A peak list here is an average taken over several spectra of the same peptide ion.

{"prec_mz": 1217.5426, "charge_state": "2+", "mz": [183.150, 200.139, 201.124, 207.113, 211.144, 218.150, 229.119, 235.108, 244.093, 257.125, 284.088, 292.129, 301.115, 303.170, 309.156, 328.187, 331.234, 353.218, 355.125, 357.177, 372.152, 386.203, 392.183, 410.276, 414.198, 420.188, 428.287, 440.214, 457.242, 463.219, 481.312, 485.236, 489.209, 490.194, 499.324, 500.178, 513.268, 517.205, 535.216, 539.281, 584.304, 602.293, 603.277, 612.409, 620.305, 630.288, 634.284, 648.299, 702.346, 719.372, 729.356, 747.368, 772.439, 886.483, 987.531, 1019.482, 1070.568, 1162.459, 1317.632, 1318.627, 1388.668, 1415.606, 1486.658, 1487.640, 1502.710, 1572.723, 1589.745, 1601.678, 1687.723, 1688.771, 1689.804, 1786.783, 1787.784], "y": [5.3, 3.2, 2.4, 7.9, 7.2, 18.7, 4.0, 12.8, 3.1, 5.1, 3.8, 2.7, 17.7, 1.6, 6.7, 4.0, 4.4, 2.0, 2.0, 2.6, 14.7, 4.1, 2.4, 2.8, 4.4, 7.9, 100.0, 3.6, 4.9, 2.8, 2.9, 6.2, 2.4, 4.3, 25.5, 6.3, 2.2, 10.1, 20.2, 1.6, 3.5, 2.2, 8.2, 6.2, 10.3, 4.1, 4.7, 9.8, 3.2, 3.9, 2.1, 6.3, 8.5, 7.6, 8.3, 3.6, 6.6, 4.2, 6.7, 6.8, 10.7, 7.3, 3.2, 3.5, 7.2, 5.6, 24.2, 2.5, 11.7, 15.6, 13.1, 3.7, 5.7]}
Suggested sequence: YAGQDIVSNASC[+57.0215]T[+79.9663]TNC[+57.0215]LAPLAK
Confidence: more likely than not
Next best: YAGQDIVSNAS[+79.9663]C[+57.0215]TTNC[+57.0215]LAPLAK, less likely
These differ only in where the modification sits.
Source protein: Glyceraldehyde-3-phosphate dehydrogenase A (gapA, P0A9B2)
What each peak is (first sequence): {"y2+": 218.150, "y3+": 331.234, "y4+": 428.287, "y5+": 499.324, "y6+": 612.409, "y7+": 772.439, "y8+": 886.483, "y9+": 987.531, "y12+": 1415.606, "y15+": 1687.723, "y16+": 1786.783, "b2+": 235.108, "b3+": 292.129, "b4+": 420.188, "b5+": 535.216, "b6+": 648.299, "b7+": 747.368, "b10+": 1019.482, "y2-H2O+": 200.139, "y2-NH3+": 201.124, "y4-H2O+": 410.276, "y10-H3PO4+": 1070.568, "y12-H3PO4+": 1317.632, "y13-H3PO4+": 1388.668, "y14-H3PO4+": 1502.710, "y15-H3PO4+": 1589.745, "b5-H2O+": 517.205, "b6-H2O+": 630.288, "b7-H2O+": 729.356, "a2+": 207.113, "a6+": 620.305, "a7+": 719.372, "internal PL-CO": 183.150, "internal PL": 211.144, "internal DI": 229.119, "internal QD": 244.093, "internal AGQ": 257.125, "internal GQD": 301.115, "internal DIV": 328.187, "internal APLA": 353.218, "internal QDI": 357.177, "internal AGQD": 372.152, "internal GQDI": 414.198, "internal TNC[+57.0215]L": 489.209, "y12-H3PO4+ isotope": 1318.627, "y16+ isotope": 1787.784}

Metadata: The sample was prepared from Escherichia coli. Method used for fragmentation: HCD.